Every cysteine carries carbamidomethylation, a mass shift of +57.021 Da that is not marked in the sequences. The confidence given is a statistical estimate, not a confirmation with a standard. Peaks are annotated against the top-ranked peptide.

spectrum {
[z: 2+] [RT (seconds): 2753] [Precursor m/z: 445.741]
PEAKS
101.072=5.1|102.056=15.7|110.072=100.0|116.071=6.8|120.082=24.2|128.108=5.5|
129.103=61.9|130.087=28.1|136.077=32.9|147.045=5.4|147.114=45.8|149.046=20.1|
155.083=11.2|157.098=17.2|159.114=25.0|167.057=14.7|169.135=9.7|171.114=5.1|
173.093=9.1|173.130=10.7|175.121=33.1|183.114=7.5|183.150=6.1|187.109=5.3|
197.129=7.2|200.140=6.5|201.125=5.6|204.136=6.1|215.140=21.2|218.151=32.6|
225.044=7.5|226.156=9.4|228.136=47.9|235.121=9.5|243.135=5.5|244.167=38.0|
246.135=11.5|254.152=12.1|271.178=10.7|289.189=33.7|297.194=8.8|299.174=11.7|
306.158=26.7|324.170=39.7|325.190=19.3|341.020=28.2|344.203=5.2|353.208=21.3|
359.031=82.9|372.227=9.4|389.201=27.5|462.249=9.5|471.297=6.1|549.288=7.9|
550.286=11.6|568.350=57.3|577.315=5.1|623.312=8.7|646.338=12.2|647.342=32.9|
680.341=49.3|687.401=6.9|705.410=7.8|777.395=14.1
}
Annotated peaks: 175.12 (y1), 680.34 (y6), 777.40 (y7), 389.20 (y7^2+), 325.19 (b4), 183.15 (a2), 297.19 (a4), 102.06 (immonium E), 136.08 (immonium Y)
Likeliest peptide: LPGGYVER
Posterior probability: 0.90
Lower-ranked matches: none in contention
Modified residues: none | Chemical formula: C40H63N11O12 | Matched intensity: 16% | Precursor neutral mass: 889.467 Da | Residues whose order the peaks leave open: Y5-E7

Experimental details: The sample was taken from Bombyx mori. Sample details: material: whole animal; time: egg, freshly laid (white); stage: egg. Peptides were generated by digestion with trypsin. Tandem mass spectra were obtained on Orbitrap Exploris 480 by means of HCD fragmentation.